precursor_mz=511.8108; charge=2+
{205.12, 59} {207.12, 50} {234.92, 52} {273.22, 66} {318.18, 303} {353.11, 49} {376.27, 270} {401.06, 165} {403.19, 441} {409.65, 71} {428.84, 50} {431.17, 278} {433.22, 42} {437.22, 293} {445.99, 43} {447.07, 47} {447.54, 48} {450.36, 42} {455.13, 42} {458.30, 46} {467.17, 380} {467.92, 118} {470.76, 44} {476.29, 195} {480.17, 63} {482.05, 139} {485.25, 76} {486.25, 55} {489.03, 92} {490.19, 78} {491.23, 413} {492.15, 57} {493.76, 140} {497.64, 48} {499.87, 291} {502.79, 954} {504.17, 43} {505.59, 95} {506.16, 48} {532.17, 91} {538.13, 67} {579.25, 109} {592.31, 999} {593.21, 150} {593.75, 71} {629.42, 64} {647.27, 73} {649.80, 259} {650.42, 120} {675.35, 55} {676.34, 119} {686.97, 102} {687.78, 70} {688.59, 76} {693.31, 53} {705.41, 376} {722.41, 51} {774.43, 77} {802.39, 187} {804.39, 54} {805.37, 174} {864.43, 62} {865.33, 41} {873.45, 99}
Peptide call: FGLLTDK(+229.16) (confidence 0.95)
PTMs: a TMT 6/10/11-plex tag on K7 | Share of listed intensity explained: 43% | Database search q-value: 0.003 | Protein match: NAD-dependent malic enzyme (maeA, Q8XAS9) | Organism: Escherichia coli | Neutral mass: 1021.607 Da | Order not fixed by the main ion series: F1-G2
Peak labels:
y3: 592.31
precursor-H2O++: 502.79
y2: 491.23
y4: 705.41
b3: 318.18
b4: 431.17
y1: 376.27
y3 13C: 593.21
b5: 532.17
b6: 647.27
b2: 205.12
y2 13C: 492.15

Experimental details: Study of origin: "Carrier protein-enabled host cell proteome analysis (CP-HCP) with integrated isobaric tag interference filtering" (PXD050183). Organism(s): Escherichia coli. Recorded for this sample: strain: DH5-alpha; material: cell lysate digest; medium: LB broth. Peptides were produced with trypsin as the protease. Tandem mass spectra were obtained on Orbitrap Fusion by means of CID fragmentation. The fragment scans are low resolution (about ±0.5 m/z).